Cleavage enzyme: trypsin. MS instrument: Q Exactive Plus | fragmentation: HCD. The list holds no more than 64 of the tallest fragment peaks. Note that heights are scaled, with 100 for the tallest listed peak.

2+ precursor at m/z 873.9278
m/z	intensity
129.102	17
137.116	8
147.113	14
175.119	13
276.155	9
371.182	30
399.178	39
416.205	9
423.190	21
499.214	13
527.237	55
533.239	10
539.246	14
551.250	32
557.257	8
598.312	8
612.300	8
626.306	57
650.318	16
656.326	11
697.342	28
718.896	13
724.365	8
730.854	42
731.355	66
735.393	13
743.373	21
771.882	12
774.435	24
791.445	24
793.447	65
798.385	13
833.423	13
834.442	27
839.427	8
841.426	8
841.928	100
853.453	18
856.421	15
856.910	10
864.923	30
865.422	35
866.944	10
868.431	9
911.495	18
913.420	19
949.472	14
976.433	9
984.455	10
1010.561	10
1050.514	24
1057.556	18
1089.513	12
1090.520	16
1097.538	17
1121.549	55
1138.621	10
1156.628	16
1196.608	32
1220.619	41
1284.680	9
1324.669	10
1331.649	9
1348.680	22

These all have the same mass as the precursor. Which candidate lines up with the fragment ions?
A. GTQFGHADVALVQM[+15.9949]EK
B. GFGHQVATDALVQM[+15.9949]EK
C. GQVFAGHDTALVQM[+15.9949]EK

GFGHQVATDALVQM[+15.9949]EK, option B. Count the b and y ions that match: 12 for A, 23 for B and 13 for C.

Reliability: 0.99
Fragment assignments: 129.102 = y(1)-H2O, 147.113 = y(1), 276.155 = y(2), 371.182 = a(4), 399.178 = b(4), 423.190 = y(3), 527.237 = b(5), 533.239 = y(4)-H2O, 551.250 = y(4), 598.312 = a(6), 626.306 = b(6), 650.318 = y(5), 697.342 = b(7), 743.373 = y(13)^2, 771.882 = y(14)^2, 798.385 = b(8), 834.442 = y(7), 841.928 = prec-CH4SO^2, 864.923 = prec-H2O^2, 865.422 = prec-NH3^2, 913.420 = b(9), 949.472 = y(8), 984.455 = b(10), 1050.514 = y(9), 1057.556 = y(10)-CH4SO, 1097.538 = b(11), 1121.549 = y(10), 1156.628 = y(11)-CH4SO, 1196.608 = b(12), 1220.619 = y(11), 1284.680 = y(12)-CH4SO, 1324.669 = b(13), 1331.649 = y(12)-NH3, 1348.680 = y(12)